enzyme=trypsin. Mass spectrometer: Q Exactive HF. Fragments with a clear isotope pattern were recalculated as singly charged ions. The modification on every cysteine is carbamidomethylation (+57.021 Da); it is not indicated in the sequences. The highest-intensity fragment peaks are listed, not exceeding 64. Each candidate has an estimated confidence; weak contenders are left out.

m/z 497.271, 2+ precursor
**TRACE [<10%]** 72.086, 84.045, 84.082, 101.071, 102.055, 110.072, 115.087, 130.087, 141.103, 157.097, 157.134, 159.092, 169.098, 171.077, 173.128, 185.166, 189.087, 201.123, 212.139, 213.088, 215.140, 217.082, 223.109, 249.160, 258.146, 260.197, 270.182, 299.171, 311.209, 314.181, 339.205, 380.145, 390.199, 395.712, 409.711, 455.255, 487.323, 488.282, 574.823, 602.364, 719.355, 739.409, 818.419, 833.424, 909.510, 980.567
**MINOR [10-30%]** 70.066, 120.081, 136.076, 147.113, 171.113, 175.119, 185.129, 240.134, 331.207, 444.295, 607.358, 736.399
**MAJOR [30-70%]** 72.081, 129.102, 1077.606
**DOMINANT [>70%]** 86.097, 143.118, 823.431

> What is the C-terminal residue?
Arginine, symbol R.

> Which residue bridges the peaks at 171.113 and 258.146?
The gap comes to 87.033. The residue that fits is serine (S), residue mass 87.032.

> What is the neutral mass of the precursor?
It comes to 992.527 Da, via (m/z − 1.00728) × 2.

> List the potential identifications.
AVSEYLGVR
ID confidence: confident

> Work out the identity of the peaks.
72.081 -> immonium V, 84.045 -> immonium E-H2O, 86.097 -> immonium L/I, 102.055 -> immonium E, 129.102 -> internal GV-CO, 136.076 -> immonium Y, 143.118 -> a2, 157.097 -> internal GV, 171.113 -> b2, 175.119 -> y1, 189.087 -> internal SE-CO, 217.082 -> internal SE, 240.134 -> b3-H2O, 258.146 -> b3, 270.182 -> internal LGV, 314.181 -> y3-NH3, 331.207 -> y3, 380.145 -> internal SEY, 444.295 -> y4, 607.358 -> y5, 736.399 -> y6, 823.431 -> y7

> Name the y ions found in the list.
y1, y3, y4, y5, y6 and y7.

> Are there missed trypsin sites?
Missed sites: 0.